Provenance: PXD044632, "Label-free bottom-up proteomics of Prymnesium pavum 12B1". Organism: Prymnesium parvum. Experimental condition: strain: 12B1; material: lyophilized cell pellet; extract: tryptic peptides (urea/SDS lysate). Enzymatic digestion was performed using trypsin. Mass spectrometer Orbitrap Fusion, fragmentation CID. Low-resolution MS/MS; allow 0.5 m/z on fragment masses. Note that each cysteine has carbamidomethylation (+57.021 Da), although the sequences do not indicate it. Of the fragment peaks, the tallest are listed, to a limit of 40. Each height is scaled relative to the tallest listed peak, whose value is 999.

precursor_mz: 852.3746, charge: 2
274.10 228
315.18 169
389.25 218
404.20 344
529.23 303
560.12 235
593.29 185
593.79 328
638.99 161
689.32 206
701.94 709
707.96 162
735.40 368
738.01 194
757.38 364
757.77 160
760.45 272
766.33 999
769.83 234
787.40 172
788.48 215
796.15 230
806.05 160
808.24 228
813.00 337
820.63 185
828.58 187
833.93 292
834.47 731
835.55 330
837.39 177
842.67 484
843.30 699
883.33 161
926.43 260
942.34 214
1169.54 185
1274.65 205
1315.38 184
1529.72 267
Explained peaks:
- a3, 274.10
- y3 or b4, 389.25
- y8++, 529.23
- y9++ or b10++, 593.79
- y11++, 701.94
- y12++, 766.33
- y6-NH3, 820.63
- y6, 837.39
- prec-H2O++, 843.30
- b10-NH3 or y9-NH3, 1169.54
- b11, 1315.38
- b13, 1529.72
Plausible peptides:
1. GDESEEGYRYETLR [secure]
Formula: C71H106N20O29
Theoretical neutral mass: 1702.7435 Da
Precursor error: -5.2 ppm
Intensity explained: 38%
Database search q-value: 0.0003
Organism: Prymnesium parvum
Measured neutral mass: 1702.735 Da